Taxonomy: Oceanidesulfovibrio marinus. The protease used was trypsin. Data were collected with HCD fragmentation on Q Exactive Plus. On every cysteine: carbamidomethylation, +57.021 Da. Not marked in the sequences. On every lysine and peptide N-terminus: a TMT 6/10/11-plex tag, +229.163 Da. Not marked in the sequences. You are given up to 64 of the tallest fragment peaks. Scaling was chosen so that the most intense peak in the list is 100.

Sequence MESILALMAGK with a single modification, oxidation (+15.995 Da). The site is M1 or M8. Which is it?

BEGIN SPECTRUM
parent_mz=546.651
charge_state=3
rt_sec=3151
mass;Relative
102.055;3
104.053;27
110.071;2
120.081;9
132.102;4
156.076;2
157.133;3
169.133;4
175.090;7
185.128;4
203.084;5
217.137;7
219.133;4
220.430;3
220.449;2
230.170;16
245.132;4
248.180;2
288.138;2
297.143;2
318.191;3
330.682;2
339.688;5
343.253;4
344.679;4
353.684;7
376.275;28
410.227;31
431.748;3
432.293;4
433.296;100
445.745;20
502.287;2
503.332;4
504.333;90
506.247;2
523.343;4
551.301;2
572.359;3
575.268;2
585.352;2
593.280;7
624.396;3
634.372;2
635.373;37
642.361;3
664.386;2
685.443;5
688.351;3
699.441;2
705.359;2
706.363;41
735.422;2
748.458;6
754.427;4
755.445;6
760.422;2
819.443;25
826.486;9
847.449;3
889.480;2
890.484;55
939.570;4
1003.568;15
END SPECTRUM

Site = M1; peptide = M(ox)ESILALMAGK. A modification at M1 accounts for y4 at 635.373, b4 at 706.363 and b6 at 890.484, whereas one at M8 does not.

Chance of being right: 99%
Marked peaks:
102.055	imm. E
104.053	imm. M
157.133	int. LA-28
175.090	int. MA-28
185.128	int. LA
203.084	int. MA
217.137	int. LM-28
230.170	tag ion
245.132	int. LM
318.191	y4^2
376.275	y1
433.296	y2
504.333	y3
506.247	b2
575.268	b3-18
593.280	b3
635.373	y4
642.361	b4-64
688.351	b4-18
706.363	b4
748.458	y5
755.445	b5-64
819.443	b5
826.486	b6-64
890.484	b6
939.570	b7-64
1003.568	b7